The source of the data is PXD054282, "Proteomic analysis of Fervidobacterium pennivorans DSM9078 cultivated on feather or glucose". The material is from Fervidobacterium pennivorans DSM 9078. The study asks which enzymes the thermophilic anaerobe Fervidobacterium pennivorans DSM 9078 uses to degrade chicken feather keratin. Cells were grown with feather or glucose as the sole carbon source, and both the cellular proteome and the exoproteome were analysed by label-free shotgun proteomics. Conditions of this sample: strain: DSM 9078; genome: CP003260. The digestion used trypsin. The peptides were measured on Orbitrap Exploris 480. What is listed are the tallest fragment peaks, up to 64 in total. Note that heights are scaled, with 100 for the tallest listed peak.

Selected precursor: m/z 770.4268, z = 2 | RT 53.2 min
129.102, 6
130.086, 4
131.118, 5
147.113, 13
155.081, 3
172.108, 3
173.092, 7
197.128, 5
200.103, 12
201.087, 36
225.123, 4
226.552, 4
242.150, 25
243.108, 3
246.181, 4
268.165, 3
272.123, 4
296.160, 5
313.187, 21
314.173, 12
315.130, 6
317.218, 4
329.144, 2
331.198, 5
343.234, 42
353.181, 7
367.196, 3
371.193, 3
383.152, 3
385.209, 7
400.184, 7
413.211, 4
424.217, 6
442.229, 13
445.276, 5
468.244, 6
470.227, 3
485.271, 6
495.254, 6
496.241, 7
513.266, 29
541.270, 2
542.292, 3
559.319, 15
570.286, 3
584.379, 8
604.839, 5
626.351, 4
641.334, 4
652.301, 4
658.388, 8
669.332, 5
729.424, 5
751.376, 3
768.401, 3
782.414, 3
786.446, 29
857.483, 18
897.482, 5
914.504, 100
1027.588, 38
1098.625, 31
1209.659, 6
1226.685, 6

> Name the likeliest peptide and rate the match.
AEIQAIGAGAVNQAVK
How sure: confident

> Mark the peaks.
129.102: y1-H2O
130.086: y1-NH3
147.113: y1
172.108: QA-CO internal
173.092: a2
200.103: QA internal
201.087: b2
242.150: IQ internal
243.108: NQ internal
246.181: y2
296.160: b3-H2O
313.187: IQA internal
314.173: b3
317.218: y3
353.181: EIQ-H2O internal
371.193: EIQ internal
385.209: y8-NH3++
413.211: AVNQ internal
424.217: b4-H2O
442.229: b4
445.276: y4
485.271: a5
495.254: b5-H2O
496.241: b5-NH3
513.266: b5
542.292: y5-NH3
559.319: y5
626.351: b6
658.388: y6
729.424: y7
786.446: y8
857.483: y9
897.482: y10-NH3
914.504: y10
1027.588: y11
1098.625: y12
1209.659: y13-NH3
1226.685: y13

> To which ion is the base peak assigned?
The peak at m/z 914.504 is y10: the last 10 residues (GAGAVNQAVK), charge 1+.

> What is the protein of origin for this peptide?
Stage V sporulation protein S (Ferpe_1257, H9UCU4), residues 29 to 44.

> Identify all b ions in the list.
b2, b3, b4, b5 and b6.